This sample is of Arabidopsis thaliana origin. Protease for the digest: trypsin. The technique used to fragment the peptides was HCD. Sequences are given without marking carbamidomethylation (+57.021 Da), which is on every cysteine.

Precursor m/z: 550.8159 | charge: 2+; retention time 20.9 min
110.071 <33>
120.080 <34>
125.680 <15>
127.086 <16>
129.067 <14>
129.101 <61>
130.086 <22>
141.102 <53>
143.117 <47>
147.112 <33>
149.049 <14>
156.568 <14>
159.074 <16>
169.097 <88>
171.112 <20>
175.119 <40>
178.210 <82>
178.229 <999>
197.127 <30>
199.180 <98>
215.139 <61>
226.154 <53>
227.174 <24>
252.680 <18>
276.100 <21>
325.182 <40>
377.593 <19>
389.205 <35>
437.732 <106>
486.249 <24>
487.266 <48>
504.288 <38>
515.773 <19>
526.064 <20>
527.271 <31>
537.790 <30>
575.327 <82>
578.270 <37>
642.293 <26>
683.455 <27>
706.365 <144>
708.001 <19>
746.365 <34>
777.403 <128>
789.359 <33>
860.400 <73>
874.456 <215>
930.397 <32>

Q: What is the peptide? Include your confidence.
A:
1. ILPAMASNRK	very strong, 99%

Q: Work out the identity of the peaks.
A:
- y1 +K, 147.11
- y4 +SNR, 504.29
- y5 +A, 575.33
- y6 +M, 706.37
- y7 +A, 777.40
- y7(2+), 389.21
- y8 +P, 874.46
- y8(2+), 437.73
- b2 +IL, 227.17
- y1-H2O, 129.10
- y1-NH3, 130.09
- y4-NH3, 487.27
- a2, 199.18

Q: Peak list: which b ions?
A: b2.